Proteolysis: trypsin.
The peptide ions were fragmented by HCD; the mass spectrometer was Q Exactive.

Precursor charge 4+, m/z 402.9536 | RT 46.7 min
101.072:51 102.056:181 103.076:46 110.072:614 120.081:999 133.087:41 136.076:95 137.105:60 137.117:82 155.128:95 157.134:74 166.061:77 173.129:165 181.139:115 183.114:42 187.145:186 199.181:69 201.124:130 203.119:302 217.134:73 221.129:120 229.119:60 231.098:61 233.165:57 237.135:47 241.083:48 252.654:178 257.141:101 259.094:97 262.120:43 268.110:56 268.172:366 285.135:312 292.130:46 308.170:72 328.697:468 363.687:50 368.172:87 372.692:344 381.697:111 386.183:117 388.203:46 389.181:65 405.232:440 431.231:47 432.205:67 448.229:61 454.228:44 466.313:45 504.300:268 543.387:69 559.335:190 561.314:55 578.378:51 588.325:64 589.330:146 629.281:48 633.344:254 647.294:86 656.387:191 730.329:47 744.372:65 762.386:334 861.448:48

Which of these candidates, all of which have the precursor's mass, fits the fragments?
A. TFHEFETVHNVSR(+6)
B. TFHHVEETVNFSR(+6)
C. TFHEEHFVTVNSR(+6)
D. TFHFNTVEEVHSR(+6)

D (TFHFNTVEEVHSR(+6)).

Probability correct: 99%
Peak labels:
y1: 181.139
y2: 268.172
y3: 405.232
y3^2: 203.119
y4: 504.300
y4^2: 252.654
y5: 633.344
y6: 762.386
y6^2: 381.697
y7: 861.448
y7^2: 431.231
y11^3: 454.228
b3: 386.183
b5: 647.294
y3-NH3: 388.203
y5-H2O^2: 308.170
y6-H2O: 744.372
y6-H2O^2: 372.692
b3-H2O: 368.172
b5-H2O: 629.281
b6-H2O: 730.329
a2: 221.129
int TV-CO: 173.129
int TV-H2O: 183.114
int TV: 201.124
int VE: 229.119
int EE-CO: 231.098
int VH: 237.135
int EE-H2O: 241.083
int FH-CO: 257.141
int EE: 259.094
int FN: 262.120
int FH: 285.135
int FHF: 432.205
immonium E: 102.056
immonium H: 110.072
immonium F: 120.081